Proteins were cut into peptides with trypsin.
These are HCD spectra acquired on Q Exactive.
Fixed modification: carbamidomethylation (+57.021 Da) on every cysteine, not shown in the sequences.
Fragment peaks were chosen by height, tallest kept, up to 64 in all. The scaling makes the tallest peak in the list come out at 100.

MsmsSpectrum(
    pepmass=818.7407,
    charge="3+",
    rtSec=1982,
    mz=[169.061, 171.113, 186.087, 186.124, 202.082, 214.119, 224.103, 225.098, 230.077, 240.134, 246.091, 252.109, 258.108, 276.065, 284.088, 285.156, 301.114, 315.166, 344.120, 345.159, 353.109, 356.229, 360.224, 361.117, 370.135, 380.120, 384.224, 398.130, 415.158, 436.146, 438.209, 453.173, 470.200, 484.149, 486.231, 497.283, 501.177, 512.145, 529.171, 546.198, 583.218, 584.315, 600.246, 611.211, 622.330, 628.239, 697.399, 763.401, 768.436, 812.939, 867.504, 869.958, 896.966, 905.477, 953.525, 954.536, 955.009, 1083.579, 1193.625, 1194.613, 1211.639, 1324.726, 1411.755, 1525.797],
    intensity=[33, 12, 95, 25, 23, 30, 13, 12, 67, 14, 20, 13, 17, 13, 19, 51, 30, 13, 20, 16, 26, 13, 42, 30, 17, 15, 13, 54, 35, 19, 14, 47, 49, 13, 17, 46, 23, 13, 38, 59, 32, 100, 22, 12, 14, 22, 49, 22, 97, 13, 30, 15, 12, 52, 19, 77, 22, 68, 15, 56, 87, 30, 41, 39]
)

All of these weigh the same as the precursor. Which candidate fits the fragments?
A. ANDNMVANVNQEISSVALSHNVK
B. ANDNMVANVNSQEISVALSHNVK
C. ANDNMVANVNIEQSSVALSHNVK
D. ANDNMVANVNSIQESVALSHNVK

ANDNMVANVNSIQESVALSHNVK, candidate D. b and y ion matches: 18 for A, 19 for B, 18 for C and 21 for D.

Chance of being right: 99%
Ion assignments:
b2-NH3: 169.06
int. VA: 171.11
b2: 186.09
int. NV-CO: 186.12
int. NS: 202.08
int. NV: 214.12
int. SH: 225.10
int. ND: 230.08
int. NM: 246.09
int. HN: 252.11
int. QE: 258.11
b3-NH3: 284.09
int. VAN: 285.16
b3: 301.11
int. NSI: 315.17
int. NDN: 344.12
int. NMV: 345.16
y3: 360.22
int. DNM: 361.12
int. VANV: 384.22
b4-NH3: 398.13
b4: 415.16
int. SHNV: 438.21
y4: 497.28
b5-NH3: 529.17
b5: 546.20
y5: 584.32
b6-NH3: 628.24
y6: 697.40
y14(2+): 763.40
y7: 768.44
y15(2+): 812.94
y8: 867.50
y16(2+): 869.96
y17-NH3(2+): 896.97
y17(2+): 905.48
y9: 954.54
y18(2+): 955.01
y10: 1083.58
y11-H2O: 1193.63
y11-NH3: 1194.61
y11: 1211.64
y12: 1324.73
y13: 1411.76
y14: 1525.80